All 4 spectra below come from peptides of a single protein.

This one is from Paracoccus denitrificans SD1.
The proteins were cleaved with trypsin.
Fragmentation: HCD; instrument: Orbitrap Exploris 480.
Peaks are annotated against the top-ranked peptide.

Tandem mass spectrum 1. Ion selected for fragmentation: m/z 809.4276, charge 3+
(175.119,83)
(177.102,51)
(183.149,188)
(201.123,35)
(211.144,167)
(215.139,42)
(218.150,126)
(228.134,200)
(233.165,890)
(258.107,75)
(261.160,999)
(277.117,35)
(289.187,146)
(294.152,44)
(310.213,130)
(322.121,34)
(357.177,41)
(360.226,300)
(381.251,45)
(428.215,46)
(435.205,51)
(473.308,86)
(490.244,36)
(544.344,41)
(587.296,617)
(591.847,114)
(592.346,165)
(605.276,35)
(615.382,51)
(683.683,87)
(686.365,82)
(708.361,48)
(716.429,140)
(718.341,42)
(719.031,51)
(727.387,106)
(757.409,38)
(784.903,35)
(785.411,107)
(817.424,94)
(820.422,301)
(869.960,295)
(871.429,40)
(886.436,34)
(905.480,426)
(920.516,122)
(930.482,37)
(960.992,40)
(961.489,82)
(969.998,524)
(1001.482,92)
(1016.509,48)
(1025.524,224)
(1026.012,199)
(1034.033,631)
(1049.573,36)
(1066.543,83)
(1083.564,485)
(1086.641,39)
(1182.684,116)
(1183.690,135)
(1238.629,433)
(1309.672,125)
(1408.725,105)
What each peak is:
218.150	y2 +AK
289.187	y3 +A
473.308	y5 +LA
544.344	y6 +A
615.382	y7 +A
716.429	y8 +T
920.516	y10 +GF
727.387	y14 2+
784.903	y15 2+ +D
820.422	y16 2+ +A
869.960	y17 2+ +V
905.480	y18 2+ +A
969.998	y19 2+ +E
1083.564	y21 2+ +VQ
261.160	b2 +FL
360.226	b3 +V
1034.033	b19 2+
201.123	y2-NH3
960.992	y19-H2O 2+
961.489	y19-NH3 2+
1025.524	b19-NH3 2+
233.165	a2
228.134	int VQ
258.107	int QE
357.177	int VQE
428.215	int VQEA
490.244	int ADRF
ID: FLVQEAVADRFTEGFTAALAAAK (almost certain)

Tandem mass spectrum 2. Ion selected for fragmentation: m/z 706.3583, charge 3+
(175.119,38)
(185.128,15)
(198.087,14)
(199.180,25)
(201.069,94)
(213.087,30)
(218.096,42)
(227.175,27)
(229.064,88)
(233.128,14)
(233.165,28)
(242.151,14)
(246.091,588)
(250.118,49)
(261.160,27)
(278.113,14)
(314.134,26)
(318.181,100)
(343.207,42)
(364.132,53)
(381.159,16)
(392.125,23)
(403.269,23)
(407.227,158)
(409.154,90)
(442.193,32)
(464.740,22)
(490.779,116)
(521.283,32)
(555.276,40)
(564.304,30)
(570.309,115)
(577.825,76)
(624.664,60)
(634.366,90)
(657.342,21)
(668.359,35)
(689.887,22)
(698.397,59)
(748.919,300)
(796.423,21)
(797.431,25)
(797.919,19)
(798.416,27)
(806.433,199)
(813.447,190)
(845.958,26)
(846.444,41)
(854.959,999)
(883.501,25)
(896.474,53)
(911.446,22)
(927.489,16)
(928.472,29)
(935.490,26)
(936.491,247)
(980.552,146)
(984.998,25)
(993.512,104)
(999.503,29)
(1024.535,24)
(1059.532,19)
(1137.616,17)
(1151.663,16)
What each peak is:
175.119	y1 +R
343.207	y3 +PA
813.447	y7
407.227	y7 2+
928.472	y8 +D
464.740	y8 2+
521.283	y9 2+ +I
577.825	y10 2+ +L
634.366	y11 2+ +L
698.397	y12 2+ +Q
748.919	y13 2+ +T
806.433	y14 2+ +D
854.959	y15 2+ +P
570.309	y15 3+
936.491	y16 2+ +Y
624.664	y16 3+
993.512	y17 2+ +N
246.091	b2 +MN
409.154	b3 +Y
668.359	y5-NH3
796.423	y7-NH3
911.446	y8-NH3
1024.535	y9-NH3
1137.616	y10-NH3
689.887	y12-NH3 2+
797.431	y14-H2O 2+
797.919	y14-NH3 2+
845.958	y15-H2O 2+
846.444	y15-NH3 2+
927.489	y16-H2O 2+
984.998	y17-NH3 2+
229.064	b2-NH3
392.125	b3-NH3
218.096	a2
381.159	a3
199.180	int LL-CO
213.087	int PD
227.175	int LL
242.151	int QL
250.118	int NY-CO
278.113	int NY
314.134	int PDT
442.193	int PDTQ
555.276	int PDTQL
798.416	y14-NH3 2+ 13C
ID: MNYPDTQLLIDGAWRPAR (almost certain)

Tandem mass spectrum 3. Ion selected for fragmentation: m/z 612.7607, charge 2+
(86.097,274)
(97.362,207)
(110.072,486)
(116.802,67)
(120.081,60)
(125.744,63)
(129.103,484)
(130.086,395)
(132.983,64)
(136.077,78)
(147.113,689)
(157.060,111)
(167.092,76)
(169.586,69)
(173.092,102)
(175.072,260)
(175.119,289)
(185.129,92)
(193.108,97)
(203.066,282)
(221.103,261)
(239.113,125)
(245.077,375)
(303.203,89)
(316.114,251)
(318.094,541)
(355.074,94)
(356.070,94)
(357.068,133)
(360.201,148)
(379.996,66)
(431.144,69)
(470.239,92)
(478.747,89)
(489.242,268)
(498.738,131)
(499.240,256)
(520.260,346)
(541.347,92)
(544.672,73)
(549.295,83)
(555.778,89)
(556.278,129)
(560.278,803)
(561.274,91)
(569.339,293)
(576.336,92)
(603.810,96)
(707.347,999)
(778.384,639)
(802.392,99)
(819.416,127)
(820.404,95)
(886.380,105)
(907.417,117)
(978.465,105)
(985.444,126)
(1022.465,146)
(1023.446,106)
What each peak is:
175.119	y1 +R
360.201	y3 +AN
489.242	y4 +E
560.278	y5 +A
707.347	y6 +F
778.384	y7 +A
1022.465	y9 +DE
203.066	b2 +SD
318.094	b3 +D
175.072	a2
316.114	int DEA
431.144	int DDEA
120.081	imm. F
ID: SDDEAFAEANR (almost certain)

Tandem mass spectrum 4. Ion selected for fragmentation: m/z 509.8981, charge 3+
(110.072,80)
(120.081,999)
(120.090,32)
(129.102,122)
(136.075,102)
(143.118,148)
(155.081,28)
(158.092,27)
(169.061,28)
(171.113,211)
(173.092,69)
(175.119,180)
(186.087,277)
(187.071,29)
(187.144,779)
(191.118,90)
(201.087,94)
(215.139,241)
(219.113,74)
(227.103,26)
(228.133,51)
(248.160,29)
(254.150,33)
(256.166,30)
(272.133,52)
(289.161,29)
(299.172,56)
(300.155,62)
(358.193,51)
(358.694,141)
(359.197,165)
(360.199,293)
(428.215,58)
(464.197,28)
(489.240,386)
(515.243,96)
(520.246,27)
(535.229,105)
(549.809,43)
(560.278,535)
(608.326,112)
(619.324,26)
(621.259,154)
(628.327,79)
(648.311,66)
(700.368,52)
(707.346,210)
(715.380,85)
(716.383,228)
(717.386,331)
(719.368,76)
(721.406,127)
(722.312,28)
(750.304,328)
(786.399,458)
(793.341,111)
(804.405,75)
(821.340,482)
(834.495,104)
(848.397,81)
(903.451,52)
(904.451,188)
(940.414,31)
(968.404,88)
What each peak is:
175.119	y1 +R
289.161	y2 +N
360.199	y3 +A
489.240	y4 +E
560.278	y5 +A
707.346	y6 +F
621.259	b5
750.304	b6 +E
821.340	b7 +A
968.404	b8 +F
158.092	y1-NH3
272.133	y2-NH3
722.312	a6
793.341	a7
940.414	a8
120.081	imm. F
ID: FRSDDEAFAEANR (almost certain)
Probably mixed in: GQILSSSVTK/2 at m/z 510.29, with b2 186.087, y2 248.160, b3 299.172, y6 608.326, y7 721.406, y8 834.495

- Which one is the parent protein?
  Succinate semialdehyde dehydrogenase (Pden_4416, A1BAD6).

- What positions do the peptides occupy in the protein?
  MNYPDTQLLIDGAWRPAR (1-18), FLVQEAVADRFTEGFTAALAAAK (290-312), FRSDDEAFAEANR (392-404), SDDEAFAEANR (394-404).

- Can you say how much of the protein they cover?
  Coverage = 54/477 residues = 11%.